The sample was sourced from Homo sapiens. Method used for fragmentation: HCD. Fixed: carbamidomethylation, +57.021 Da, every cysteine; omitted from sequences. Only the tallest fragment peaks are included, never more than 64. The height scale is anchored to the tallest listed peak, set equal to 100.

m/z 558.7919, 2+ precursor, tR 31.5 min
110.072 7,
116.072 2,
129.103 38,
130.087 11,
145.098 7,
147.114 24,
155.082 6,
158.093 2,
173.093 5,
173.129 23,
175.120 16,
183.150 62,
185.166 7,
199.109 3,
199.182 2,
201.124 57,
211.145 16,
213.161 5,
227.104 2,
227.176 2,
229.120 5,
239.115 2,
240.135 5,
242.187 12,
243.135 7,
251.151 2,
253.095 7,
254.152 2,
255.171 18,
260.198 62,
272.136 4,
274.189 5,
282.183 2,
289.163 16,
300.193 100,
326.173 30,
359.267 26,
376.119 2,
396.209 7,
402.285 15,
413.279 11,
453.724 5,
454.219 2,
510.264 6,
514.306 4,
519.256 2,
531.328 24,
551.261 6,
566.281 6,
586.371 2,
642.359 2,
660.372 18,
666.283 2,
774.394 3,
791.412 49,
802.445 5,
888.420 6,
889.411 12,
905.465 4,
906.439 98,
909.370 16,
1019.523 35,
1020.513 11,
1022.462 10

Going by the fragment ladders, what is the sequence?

The precursor ion (m/z 558.7919, charge 2+) has a neutral mass of 1115.569 Da.

Stepping through the y ions from the C-terminus, beginning from water plus a proton (19.018):
y1 175.120: +156.102 = R
y2 274.189: +99.069 = V
y3 402.285: +128.096 = K
y4 531.328: +129.043 = E
y5 660.372: +129.044 = E
y6 791.412: +131.040 = M
y7 906.439: +115.027 = D
y8 1019.523: +113.084 = L/I
Gap between the last y ion and the whole peptide (MH+): 97.05 = P

b series, N-terminal end first, starting from the mass of a proton (1.007):
b2 211.145: +210.138 = a gap that could be L/I + P
b3 326.173: +115.028 = D

Matched peptide: PLDMEEKVR. Calculated mass: 1115.564 Da. The ladders do not distinguish L from I.

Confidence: 99%
What each peak is: 175.120 [y1], 274.189 [y2], 402.285 [y3], 531.328 [y4], 660.372 [y5], 791.412 [y6], 396.209 [y6²⁺], 906.439 [y7], 453.724 [y7²⁺], 1019.523 [y8], 510.264 [y8²⁺], 211.145 [b2], 326.173 [b3], 158.093 [y1-NH3], 514.306 [y4-NH3], 642.359 [y5-H2O], 889.411 [y7-NH3], 183.150 [a2], 201.124 [internal LD-CO], 229.120 [internal LD], 376.119 [internal DME]